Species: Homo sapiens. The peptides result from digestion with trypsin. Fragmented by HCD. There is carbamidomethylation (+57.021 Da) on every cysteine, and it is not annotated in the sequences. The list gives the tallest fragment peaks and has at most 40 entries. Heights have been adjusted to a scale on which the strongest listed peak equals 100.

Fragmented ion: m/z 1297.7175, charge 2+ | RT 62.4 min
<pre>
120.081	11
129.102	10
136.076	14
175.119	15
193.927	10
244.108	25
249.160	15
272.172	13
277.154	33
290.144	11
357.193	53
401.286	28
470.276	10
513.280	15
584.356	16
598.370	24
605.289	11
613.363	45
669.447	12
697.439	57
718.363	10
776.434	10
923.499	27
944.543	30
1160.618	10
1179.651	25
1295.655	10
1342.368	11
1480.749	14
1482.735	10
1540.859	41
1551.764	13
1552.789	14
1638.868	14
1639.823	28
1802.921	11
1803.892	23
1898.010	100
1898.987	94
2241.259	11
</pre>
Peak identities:
- 175.119: y1
- 290.144: y2
- 357.193: internal-GWL
- 470.276: internal-GWLL
- 584.356: b5
- 605.289: y5
- 669.447: a6
- 697.439: b6
- 944.543: y8
- 1160.618: y10
- 1540.859: y14
- 1898.010: y17
Likeliest peptide: VKGWLLPEMPGLITDILLSLDDR, 90%
Mods: none
Theoretical neutral mass: 2593.4189 Da
From protein: Methanethiol oxidase (SELENBP1, Q13228)
Taxon: Homo sapiens
Precursor neutral mass: 2593.420 Da
Residues the ladder does not order: V1-L5, P7-M9, P10-I13, T14-D15, S19-D21